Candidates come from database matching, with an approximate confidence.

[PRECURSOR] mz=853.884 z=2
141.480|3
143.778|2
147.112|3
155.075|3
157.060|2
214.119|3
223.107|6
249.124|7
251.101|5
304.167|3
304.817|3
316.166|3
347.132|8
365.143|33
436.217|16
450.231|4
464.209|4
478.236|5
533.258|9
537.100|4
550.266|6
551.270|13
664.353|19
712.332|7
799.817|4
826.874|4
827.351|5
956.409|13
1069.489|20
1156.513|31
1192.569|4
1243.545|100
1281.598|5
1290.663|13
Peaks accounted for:
147.112: y1 +K
478.236: y4 +AME
712.332: y6 +SF
827.351: y7 +D
956.409: y8 +E
1069.489: y9 +I
1156.513: y10 +S
1243.545: y11 +S
251.101: b2 +YS
365.143: b3 +N
464.209: b4 +V
347.132: b3-18
223.107: a2
436.217: a4
214.119: NV internal
Sequence: YSNVSSIEDSFAMEK
Match confidence: 0.99
Chemical formula: C73H111N17O28S; Theoretical neutral mass: 1705.7505 Da; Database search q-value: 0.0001; Source protein: Zinc finger protein 185 (ZNF185, O15231); Residues: 597-611; Species: Homo sapiens; Residues whose order the peaks leave open: Y1-S2, S10-F11, A12-E14

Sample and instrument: The sample was sourced from Homo sapiens. The proteins had been digested by trypsin. Recorded on Q Exactive. Charge deconvolution was applied to those fragments whose charge was readable.